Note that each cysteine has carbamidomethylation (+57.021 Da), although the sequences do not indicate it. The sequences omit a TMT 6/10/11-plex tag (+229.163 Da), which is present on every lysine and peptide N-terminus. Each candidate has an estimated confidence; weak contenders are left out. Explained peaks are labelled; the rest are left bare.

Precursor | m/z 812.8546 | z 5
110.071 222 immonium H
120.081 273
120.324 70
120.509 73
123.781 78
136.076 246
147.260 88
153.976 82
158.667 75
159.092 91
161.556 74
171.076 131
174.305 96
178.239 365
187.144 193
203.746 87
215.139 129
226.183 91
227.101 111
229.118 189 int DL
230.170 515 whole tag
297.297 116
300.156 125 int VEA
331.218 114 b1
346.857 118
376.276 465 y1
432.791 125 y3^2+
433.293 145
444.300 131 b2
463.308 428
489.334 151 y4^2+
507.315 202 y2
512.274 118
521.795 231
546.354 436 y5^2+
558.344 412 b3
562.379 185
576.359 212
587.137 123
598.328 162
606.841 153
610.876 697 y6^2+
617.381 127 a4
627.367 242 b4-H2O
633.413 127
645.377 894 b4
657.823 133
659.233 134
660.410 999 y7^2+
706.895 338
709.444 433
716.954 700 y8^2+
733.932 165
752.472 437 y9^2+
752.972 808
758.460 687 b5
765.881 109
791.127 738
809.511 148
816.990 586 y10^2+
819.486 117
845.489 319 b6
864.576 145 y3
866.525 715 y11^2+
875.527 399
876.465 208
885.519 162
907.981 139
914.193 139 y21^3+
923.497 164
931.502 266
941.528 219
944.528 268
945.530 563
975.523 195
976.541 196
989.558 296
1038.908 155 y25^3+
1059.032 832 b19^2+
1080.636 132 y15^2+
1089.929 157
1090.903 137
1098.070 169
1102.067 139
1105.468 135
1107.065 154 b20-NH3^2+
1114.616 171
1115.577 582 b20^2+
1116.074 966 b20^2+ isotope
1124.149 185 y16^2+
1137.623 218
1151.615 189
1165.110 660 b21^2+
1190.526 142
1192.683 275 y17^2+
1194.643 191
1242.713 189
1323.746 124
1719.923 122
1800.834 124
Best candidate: TLNSISTSTDAASVVHSTDLVVEAIVENLKMK, 99%
Modifications: only the fixed ones; Formula: C168[13C]12H306N41[15N]3O58S; Calculated mass: 4059.2382 Da; Bonds covered: 24 of 31; Source protein: 3-hydroxyacyl-CoA dehydrogenase (HADH, A0ABI7YAW0); Position in protein: 102-133; Neutral mass: 4059.237 Da; Order not shown by the fragments: S8-A11, A12-V15, T18-D19

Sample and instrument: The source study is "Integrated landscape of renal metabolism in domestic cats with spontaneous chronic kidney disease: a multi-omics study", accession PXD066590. Biological source: Felis catus. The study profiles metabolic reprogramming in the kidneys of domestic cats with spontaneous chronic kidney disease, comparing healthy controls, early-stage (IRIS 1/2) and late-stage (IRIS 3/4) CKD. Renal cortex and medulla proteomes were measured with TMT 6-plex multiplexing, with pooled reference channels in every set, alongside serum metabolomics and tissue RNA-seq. Sample conditions: material: kidney medulla. The proteins had been digested by trypsin. Tandem mass spectra were obtained on Orbitrap Fusion Lumos.